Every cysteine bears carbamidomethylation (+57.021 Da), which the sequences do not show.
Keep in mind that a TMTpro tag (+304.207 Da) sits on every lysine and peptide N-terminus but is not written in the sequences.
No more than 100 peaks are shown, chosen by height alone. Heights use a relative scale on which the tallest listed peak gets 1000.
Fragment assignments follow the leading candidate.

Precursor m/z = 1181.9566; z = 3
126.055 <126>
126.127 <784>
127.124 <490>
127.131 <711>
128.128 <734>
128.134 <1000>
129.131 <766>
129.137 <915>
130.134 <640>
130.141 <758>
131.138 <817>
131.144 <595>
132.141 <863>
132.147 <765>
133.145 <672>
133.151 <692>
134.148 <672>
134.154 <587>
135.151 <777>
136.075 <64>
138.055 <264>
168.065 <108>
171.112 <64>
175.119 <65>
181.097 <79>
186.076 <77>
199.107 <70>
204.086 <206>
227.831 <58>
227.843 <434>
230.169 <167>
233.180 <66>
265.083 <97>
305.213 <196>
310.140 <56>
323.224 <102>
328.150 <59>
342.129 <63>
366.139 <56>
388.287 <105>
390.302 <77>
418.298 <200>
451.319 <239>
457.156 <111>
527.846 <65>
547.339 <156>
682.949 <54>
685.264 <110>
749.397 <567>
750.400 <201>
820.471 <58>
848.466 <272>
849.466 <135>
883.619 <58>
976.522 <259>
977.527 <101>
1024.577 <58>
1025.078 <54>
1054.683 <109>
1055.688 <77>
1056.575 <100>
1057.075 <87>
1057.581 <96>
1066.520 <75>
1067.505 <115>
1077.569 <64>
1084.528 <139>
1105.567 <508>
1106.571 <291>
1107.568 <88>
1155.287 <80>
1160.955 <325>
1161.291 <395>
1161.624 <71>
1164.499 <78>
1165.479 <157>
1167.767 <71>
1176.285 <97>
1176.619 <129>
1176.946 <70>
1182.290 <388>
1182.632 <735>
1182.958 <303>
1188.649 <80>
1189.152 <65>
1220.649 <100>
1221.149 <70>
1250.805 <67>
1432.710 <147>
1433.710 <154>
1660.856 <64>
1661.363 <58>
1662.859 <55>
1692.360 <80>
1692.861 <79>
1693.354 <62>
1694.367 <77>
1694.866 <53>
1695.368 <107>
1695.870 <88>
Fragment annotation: 451.319 -> y1 +K; 883.619 -> y2 +K; 1054.683 -> y4 +GN; 527.846 -> y4(2+); 1167.767 -> y5 +L; 1056.575 -> y13(2+); 418.298 -> b1 +I; 547.339 -> b2 +E; 749.397 -> b4 +SD; 848.466 -> b5 +V; 976.522 -> b6 +Q; 1105.567 -> b7 +E; 1432.710 -> b10 +PTE; 1250.805 -> y6-64; 1024.577 -> y13-64(2+); 390.302 -> a1; 820.471 -> a5; 1077.569 -> a7; 1176.285 -> parent-17(3+); 310.140 -> int. EPT-18; 328.150 -> int. EPT; 342.129 -> int. PED; 457.156 -> int. PEDD; 685.264 -> int. PEDDLD; 305.213 -> intact tag; 126.127 -> tag reporter; 127.124 -> tag reporter; 127.131 -> tag reporter; 128.128 -> tag reporter; 128.134 -> tag reporter; 129.131 -> tag reporter; 129.137 -> tag reporter; 130.134 -> tag reporter; 130.141 -> tag reporter; 131.138 -> tag reporter; 131.144 -> tag reporter; 132.141 -> tag reporter; 132.147 -> tag reporter; 133.145 -> tag reporter; 133.151 -> tag reporter; 134.148 -> tag reporter; 134.154 -> tag reporter; 135.151 -> tag reporter; 750.400 -> b4 13C; 849.466 -> b5 13C; 977.527 -> b6 13C; 1025.078 -> y13-64(2+) 13C; 1055.688 -> y4 13C; 1057.075 -> y13(2+) 13C; 1057.581 -> y13(2+) 13C2; 1106.571 -> b7 13C; 1107.568 -> b7 13C2; 1176.619 -> parent-17(3+) 13C; 1176.946 -> parent-17(3+) 13C2; 1433.710 -> b10 13C
Sequences that fit:
1. IESDVQEPTEPEDDLDIM[Oxidation]LGNKK	99%
Modifications: oxidation on M18
Formula: C134[13C]21H254N30[15N]6O54S
Monoisotopic mass: 3542.8483 Da
Share of listed intensity explained: 75%
Cleavages seen: 11 of 22
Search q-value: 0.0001
Source protein: Eukaryotic translation initiation factor 2 subunit 2 (EIF2S2, P20042)
Location: 103-125
Organism: Homo sapiens
Observed mass: 3542.848 Da

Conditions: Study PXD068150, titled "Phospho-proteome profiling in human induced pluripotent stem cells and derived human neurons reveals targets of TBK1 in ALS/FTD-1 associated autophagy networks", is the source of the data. In terms of species, the sample is from Homo sapiens. Experimental condition: method: TMTpro 18-plex, Orbitrap HCD MS2. Peptides were generated by digestion with trypsin. Peptide fragmentation: HCD.